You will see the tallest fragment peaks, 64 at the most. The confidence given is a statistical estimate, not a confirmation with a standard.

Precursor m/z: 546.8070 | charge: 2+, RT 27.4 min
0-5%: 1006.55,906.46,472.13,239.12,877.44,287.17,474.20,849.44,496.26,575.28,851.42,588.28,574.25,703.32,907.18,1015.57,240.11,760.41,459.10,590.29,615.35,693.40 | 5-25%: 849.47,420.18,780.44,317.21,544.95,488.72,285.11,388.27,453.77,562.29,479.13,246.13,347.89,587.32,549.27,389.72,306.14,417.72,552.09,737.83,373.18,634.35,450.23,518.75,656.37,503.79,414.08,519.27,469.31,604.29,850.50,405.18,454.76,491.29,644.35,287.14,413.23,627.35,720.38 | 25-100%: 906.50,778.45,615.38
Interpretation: SVGAYQVAGLK
ID confidence: very high, 99%
PTMs: none
Elemental formula: C49H81N13O15
Calculated monoisotopic mass: 1091.5975 Da
Error: +1.8 ppm
Protein: DUF1800 domain-containing protein (CCNA_02497, A0A0H3CAT6)
Species: Caulobacter vibrioides
Order not shown by the fragments: S1-V2, Q6-A8, G9-K11
Fragment assignments:
317.21 → y3
615.38 → y6
778.45 → y7
389.72 → y7(2+)
849.47 → y8
906.50 → y9
588.28 → b6-18

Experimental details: Organism of origin: Caulobacter vibrioides NA1000. Recorded for this sample: strain: NA1000; medium: PYE. The protease here was trypsin. Acquisition was done on timsTOF Pro.